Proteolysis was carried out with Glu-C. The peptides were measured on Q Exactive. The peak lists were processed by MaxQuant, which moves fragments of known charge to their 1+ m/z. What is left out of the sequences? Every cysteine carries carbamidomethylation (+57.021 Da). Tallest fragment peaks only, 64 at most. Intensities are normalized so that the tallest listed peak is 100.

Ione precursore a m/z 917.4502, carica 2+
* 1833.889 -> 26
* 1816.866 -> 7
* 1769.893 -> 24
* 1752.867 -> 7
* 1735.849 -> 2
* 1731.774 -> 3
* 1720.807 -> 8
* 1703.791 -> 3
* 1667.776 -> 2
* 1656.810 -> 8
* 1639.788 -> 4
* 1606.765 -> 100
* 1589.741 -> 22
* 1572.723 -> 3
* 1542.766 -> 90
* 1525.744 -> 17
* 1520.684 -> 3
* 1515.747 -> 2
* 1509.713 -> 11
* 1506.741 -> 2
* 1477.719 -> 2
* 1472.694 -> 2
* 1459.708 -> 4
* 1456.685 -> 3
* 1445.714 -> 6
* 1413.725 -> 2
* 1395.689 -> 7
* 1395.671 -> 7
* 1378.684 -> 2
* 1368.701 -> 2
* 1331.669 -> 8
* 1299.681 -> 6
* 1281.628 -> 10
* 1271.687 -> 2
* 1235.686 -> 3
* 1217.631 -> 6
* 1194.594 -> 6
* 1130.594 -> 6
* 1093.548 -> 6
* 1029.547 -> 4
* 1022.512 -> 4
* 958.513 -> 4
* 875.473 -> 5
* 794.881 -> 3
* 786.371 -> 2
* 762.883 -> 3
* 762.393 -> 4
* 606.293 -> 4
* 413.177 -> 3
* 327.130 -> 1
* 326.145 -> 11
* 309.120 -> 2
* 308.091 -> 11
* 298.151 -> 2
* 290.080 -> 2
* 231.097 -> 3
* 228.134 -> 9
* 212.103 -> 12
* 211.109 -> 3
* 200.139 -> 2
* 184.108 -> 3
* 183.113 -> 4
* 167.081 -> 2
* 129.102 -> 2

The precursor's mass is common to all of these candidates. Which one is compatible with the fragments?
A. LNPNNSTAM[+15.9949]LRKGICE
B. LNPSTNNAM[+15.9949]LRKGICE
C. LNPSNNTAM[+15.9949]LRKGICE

The answer is A. Per candidate, the matched b and y ions number 14 for A, 11 for B and 12 for C.

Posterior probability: 99%
Labelled peaks: 308.091 = y2, 606.293 = y5, 762.393 = y6, 875.473 = y7, 1022.512 = y8, 1093.548 = y9, 1194.594 = y10, 1281.628 = y11, 1395.671 = y12, 1509.713 = y13, 1606.765 = y14, 1720.807 = y15, 228.134 = b2, 1413.725 = b13, 290.080 = y2-18, 958.513 = y8-64, 1029.547 = y9-64, 1130.594 = y10-64, 1217.631 = y11-64, 1331.669 = y12-64, 1445.714 = y13-64, 1542.766 = y14-64, 1589.741 = y14-17, 794.881 = y14-18^2, 1656.810 = y15-64, 1703.791 = y15-17, 211.109 = b2-17, 200.139 = a2, 1833.889 = precursor, 184.108 = int NP-28, 212.103 = int NP, 326.145 = int NPN, 413.177 = int PNNS